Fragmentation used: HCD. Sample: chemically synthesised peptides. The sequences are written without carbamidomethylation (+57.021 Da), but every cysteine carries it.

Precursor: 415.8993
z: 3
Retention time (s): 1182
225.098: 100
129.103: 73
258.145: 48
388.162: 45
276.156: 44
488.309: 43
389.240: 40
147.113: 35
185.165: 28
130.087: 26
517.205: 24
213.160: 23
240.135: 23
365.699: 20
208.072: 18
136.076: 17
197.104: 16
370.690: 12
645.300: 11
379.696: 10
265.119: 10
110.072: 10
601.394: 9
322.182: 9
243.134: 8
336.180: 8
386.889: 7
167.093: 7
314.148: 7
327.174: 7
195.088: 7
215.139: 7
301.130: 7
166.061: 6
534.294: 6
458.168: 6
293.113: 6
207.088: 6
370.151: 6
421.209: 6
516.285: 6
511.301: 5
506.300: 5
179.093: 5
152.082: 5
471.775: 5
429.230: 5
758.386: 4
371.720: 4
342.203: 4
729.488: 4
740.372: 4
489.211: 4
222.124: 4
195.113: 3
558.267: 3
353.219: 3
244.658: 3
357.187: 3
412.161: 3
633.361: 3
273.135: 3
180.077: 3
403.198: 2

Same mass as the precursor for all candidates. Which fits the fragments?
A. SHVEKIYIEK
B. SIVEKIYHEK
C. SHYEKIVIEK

C fits best.

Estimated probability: 99%
Fragment ions: 147.113 y(1), 276.156 y(2), 389.240 y(3), 488.309 y(4), 244.658 y(4)++, 601.394 y(5), 729.488 y(6), 511.301 y(8)++, 386.889 y(9)+++, 225.098 b(2), 388.162 b(3), 517.205 b(4), 645.300 b(5), 758.386 b(6), 379.696 b(6)++, 429.230 b(7)++, 129.103 y(1)-H2O, 130.087 y(1)-NH3, 258.145 y(2)-H2O, 207.088 b(2)-H2O, 370.151 b(3)-H2O, 314.148 b(5)-H2O++, 740.372 b(6)-H2O, 370.690 b(6)-H2O++, 197.104 a(2), 489.211 a(4), 185.165 IV-CO internal, 213.160 IV internal, 215.139 IE-CO internal, 243.134 IE internal, 265.119 YE-CO internal, 273.135 HY-CO internal, 293.113 YE internal, 301.130 HY internal, 342.203 VIE internal, 403.198 YEK-H2O internal, 421.209 YEK internal, 534.294 YEKI internal, 558.267 HYEK internal, 110.072 imm. H, 136.076 imm. Y